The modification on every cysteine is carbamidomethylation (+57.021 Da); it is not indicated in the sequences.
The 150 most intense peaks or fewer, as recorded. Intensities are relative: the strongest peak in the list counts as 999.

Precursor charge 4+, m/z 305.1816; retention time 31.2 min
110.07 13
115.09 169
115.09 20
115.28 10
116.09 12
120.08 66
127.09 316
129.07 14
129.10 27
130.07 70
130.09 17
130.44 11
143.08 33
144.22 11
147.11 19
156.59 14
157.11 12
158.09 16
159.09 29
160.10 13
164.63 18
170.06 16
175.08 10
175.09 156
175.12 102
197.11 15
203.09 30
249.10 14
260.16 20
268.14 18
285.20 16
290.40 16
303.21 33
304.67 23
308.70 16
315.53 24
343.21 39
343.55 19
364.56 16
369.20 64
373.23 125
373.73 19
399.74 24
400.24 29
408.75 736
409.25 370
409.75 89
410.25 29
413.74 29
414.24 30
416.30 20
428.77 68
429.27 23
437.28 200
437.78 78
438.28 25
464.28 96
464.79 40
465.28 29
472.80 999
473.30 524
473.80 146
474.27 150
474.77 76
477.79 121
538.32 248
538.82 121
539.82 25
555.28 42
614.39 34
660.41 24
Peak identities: 147.11 (y1), 303.21 (y2), 416.30 (y3), 437.28 (y7²⁺), 472.80 (y8²⁺), 315.53 (y8³⁺), 538.32 (y9²⁺), 143.08 (b2), 129.10 (y1-H2O), 130.09 (y1-NH3), 428.77 (y7-NH3²⁺), 464.28 (y8-NH3²⁺), 115.09 (a2), 129.07 (internal AG), 175.09 (internal AM-CO), 203.09 (internal AM), 116.09 (a2 M+1), 429.27 (y7-NH3²⁺ M+1), 437.78 (y7²⁺ M+1), 438.28 (y7²⁺ M+2), 464.79 (y8-NH3²⁺ M+1), 473.30 (y8²⁺ M+1), 473.80 (y8²⁺ M+2), 538.82 (y9²⁺ M+1)
Match: AAMAGRLMIRK [0.99]
Modifications: none
Monoisotopic mass: 1216.6897 Da
Mass error: +6.3 ppm
Share of listed intensity explained: 51%
Protein: L-aminoadipate-semialdehyde dehydrogenase-phosphopantetheinyl transferase (AASDHPPT, Q9NRN7)
Position in protein: 59-69
Species: Homo sapiens
Stretches of unproven order: G5-M8

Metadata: Biological source: Homo sapiens. Digestion of the proteins employed trypsin. Dissociation method: HCD.